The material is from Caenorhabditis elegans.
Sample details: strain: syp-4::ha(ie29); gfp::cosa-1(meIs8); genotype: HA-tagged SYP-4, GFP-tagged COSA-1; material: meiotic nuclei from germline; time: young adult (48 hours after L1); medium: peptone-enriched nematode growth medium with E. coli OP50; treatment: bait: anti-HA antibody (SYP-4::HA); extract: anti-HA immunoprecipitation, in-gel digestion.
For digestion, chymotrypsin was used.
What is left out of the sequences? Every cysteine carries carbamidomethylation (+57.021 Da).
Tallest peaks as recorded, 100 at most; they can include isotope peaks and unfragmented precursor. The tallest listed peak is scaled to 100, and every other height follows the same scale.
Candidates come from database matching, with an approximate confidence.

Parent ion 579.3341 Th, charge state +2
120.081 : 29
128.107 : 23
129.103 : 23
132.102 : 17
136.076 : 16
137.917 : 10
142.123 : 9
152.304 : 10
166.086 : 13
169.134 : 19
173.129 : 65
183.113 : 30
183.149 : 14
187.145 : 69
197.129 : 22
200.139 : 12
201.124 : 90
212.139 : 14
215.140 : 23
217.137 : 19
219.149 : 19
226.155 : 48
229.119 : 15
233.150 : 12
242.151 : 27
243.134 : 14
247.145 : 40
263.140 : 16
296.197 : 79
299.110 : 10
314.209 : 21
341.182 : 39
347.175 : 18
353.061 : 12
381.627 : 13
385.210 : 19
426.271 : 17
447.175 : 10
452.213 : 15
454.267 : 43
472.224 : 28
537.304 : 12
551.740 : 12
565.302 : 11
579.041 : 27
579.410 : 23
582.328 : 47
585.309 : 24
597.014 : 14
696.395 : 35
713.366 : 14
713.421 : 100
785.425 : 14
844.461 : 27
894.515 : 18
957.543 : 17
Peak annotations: 132.10 [y1]; 713.42 [y6]; 844.46 [y7]; 957.54 [y8]; 201.12 [b2]; 314.21 [b3]; 785.43 [b7]; 242.15 [y2-H2O]; 243.13 [y2-NH3]; 696.40 [y6-NH3]; 183.11 [b2-H2O]; 296.20 [b3-H2O]; 173.13 [a2]; 341.18 [internal PKD]; 454.27 [internal PKDI]; 472.22 [internal MPKD]; 582.33 [internal PKDIQ]
Best candidate: VTIMPKDIQL
Confidence: confident, 99%
Alternative assignments: none
Mods: none | Formula: C52H92N12O15S | Error: +0.9 ppm | Share of listed intensity explained: 48% | Bonds covered: 5 of 9 | Termini: one end was not made by the enzyme | Order taken from the database: V1-T2, P5-D7, I8-Q9